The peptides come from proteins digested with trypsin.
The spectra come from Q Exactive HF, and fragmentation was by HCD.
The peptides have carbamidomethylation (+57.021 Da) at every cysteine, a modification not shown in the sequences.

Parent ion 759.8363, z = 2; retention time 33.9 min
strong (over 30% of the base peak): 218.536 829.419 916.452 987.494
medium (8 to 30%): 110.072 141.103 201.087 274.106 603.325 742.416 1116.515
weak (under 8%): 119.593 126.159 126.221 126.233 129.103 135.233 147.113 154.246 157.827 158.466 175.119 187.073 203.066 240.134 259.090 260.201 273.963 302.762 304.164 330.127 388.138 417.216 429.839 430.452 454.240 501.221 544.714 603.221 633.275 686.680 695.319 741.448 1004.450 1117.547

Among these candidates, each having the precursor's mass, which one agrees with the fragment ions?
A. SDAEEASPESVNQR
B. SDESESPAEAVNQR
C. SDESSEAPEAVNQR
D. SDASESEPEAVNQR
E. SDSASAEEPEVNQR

Choice A, SDAEEASPESVNQR. The counts of b and y ions that match are 10 for A, 3 for B, 3 for C, 4 for D and 3 for E.

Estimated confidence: 99%
Ion assignments: 175.119 y1+; 203.066 b2+; 274.106 b3+; 330.127 internal-AEE; 417.216 y3+; 603.221 b6+; 603.325 y5+; 829.419 y7+; 916.452 y8+; 987.494 y9+; 1116.515 y10+